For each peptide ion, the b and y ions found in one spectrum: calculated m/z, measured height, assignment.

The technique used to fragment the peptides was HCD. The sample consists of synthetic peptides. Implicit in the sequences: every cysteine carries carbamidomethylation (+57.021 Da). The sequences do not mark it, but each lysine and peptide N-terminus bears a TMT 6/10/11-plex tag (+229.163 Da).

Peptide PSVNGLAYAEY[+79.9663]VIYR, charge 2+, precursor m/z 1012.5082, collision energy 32
[
175.119/100% (y1+)
338.182/35% (y2+)
414.255/57% (b2+)
451.266/16% (y3+)
513.323/54% (b3+)
627.366/36% (b4+)
684.388/31% (b5+)
793.364/32% (y5+)
797.472/51% (b6+)
868.509/63% (b7+)
993.444/34% (y7+)
1031.572/35% (b8+)
1102.609/32% (b9+)
1156.507/29% (y8+)
1227.545/35% (y9+)
1340.629/26% (y10+)
1397.650/53% (y11+)
1511.693/46% (y12+)
1610.761/27% (y13+)
1849.897/21% (b14+)
]

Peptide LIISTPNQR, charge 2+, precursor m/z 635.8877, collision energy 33
[
175.119/37% (y1+)
303.178/5% (y2+)
343.254/100% (b1+)
456.338/76% (b2+)
569.422/41% (b3+)
615.321/9% (y5+)
656.454/32% (b4+)
702.353/52% (y6+)
757.502/87% (b5+)
815.437/67% (y7+)
928.521/97% (y8+)
968.598/12% (b7+)
1096.656/13% (b8+)
]

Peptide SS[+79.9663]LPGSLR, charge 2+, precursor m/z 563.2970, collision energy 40
[
175.119/100% (y1+)
288.203/12% (y2+)
317.202/29% (b1+)
375.235/3% (y3+)
432.257/6% (y4+)
484.201/12% (b2+)
529.309/81% (y5+)
597.285/8% (b3+)
642.393/42% (y6+)
751.359/4% (b5+)
]

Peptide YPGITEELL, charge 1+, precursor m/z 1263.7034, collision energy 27
[
393.234/67% (b1+)
490.286/4% (b2+)
547.308/8% (b3+)
660.392/34% (b4+)
761.440/16% (b5+)
871.477/100% (y8+)
890.482/23% (b6+)
1019.525/45% (b7+)
1132.609/47% (b8+)
]

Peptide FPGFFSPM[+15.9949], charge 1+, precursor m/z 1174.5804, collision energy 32
[
166.053/3% (y1+)
263.106/35% (y2+)
350.138/9% (y3+)
377.239/96% (b1+)
474.291/6% (b2+)
531.313/23% (b3+)
678.381/56% (b4+)
798.349/29% (y7+)
825.450/75% (b5+)
912.482/100% (b6+)
]

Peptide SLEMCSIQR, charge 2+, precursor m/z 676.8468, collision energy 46
[
175.119/100% (y1+)
303.178/8% (y2+)
317.202/36% (b1+)
416.262/5% (y3+)
430.286/28% (b2+)
503.294/4% (y4+)
559.329/92% (b3+)
663.324/4% (y5+)
690.369/25% (b4+)
794.365/11% (y6+)
850.400/15% (b5+)
923.407/4% (y7+)
937.432/7% (b6+)
]

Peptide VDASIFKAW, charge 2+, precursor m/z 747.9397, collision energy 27
[
444.266/50% (b2+)
610.376/100% (b7++)
645.895/100% (b8++)
1051.614/50% (y7+)
]